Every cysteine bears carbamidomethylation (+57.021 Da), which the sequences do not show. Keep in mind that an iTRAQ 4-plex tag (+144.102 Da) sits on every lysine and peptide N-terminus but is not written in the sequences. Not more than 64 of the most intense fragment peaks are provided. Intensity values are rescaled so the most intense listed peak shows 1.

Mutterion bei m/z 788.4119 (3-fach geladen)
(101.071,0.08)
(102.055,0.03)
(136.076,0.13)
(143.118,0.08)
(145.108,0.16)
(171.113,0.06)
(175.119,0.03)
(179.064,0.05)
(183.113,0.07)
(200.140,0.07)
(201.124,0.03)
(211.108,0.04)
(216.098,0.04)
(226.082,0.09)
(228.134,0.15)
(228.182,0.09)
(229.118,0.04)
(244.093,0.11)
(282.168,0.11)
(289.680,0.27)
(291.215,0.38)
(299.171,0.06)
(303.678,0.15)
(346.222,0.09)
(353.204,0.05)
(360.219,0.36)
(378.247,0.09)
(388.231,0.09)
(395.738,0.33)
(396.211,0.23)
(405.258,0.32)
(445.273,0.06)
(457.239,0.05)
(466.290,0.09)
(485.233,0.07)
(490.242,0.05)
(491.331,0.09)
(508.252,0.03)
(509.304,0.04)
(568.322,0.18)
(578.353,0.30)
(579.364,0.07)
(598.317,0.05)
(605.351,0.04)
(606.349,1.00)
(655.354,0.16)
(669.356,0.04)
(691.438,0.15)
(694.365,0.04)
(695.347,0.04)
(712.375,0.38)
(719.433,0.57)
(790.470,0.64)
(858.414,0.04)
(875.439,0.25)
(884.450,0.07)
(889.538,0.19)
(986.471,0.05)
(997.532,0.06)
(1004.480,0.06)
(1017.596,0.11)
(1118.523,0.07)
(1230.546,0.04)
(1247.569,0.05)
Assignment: HGGPIIAVQVENEYGSYNK, high
Calculated monoisotopic mass: 2362.2161 Da
Precursor error: -0.9 ppm
Backbone bonds with an ion: 16 of 18
Organism: Mus musculus
Stretches of unproven order: P4-I5
Annotated peaks:
m/z 606.349: b5
m/z 790.470: b7
m/z 719.433: b6
m/z 712.375: y5
m/z 291.215: y1
m/z 360.219: b6^2
m/z 395.738: b7^2
m/z 405.258: y2
m/z 578.353: a5
m/z 875.439: y6
m/z 396.211: b3
m/z 889.538: b8
m/z 568.322: y3
m/z 145.108: intact tag
m/z 655.354: y4
m/z 691.438: a6
m/z 303.678: b5^2
m/z 228.134: int. VQ
m/z 136.076: immonium Y
m/z 244.093: int. EN
m/z 282.168: b1
m/z 1017.596: b9
m/z 226.082: int. EN-18
m/z 388.231: y2-17
m/z 143.118: int. AV-28
m/z 101.071: immonium Q
m/z 1118.523: y8
m/z 200.140: int. VQ-28
m/z 1004.480: y7
m/z 299.171: int. AVQ
m/z 171.113: int. AV
m/z 445.273: b8^2
m/z 986.471: y7-18
m/z 1247.569: y9
m/z 211.108: int. VE-18
m/z 694.365: y5-18
m/z 695.347: y5-17
m/z 229.118: int. VE
m/z 509.304: b9^2
m/z 1230.546: y9-17
m/z 216.098: int. EN-28
m/z 858.414: y6-17
m/z 201.124: int. VE-28
m/z 102.055: immonium E

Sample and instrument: The sample derives from Mus musculus. Experimental condition: material: sperm; itraq mix: Cmtm4 knockout and wild type. The protease here was trypsin. The instrument used was Q Exactive.